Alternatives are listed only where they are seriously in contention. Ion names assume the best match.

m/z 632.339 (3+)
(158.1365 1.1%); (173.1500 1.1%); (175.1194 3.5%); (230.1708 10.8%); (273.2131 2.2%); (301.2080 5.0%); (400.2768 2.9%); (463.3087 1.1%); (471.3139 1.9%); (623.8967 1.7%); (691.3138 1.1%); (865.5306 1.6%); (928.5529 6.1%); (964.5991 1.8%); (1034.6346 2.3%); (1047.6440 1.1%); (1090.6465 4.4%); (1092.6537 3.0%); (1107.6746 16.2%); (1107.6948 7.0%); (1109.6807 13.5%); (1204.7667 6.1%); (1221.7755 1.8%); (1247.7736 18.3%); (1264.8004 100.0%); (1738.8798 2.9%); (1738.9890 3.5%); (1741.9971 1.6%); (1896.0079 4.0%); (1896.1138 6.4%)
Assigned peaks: 175.1194 = y1 | 230.1708 = whole tag | 691.3138 = y9 | 928.5529 = b4
Suggested sequence: [+229.1629]-PK[+229.1629]EDIYSGGGGGGSR (confidence 60%)

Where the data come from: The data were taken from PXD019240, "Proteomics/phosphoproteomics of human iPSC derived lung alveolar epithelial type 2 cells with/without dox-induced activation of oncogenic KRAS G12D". The origin of the sample is Homo sapiens. Recorded for this sample: strain: iPSC line with NKX2-1 GFP and SFTPC tdTomato reporters; material: iPSC-derived alveolar epithelial type 2 cells; genotype: doxycycline-inducible KRAS G12D in AAVS1; extract: whole proteome; tmt mix: doxycycline vs vehicle. Protease: trypsin. The instrument used was Q Exactive HF-X. Fragment m/z values are singly charged equivalents where a charge could be assigned, and as recorded otherwise.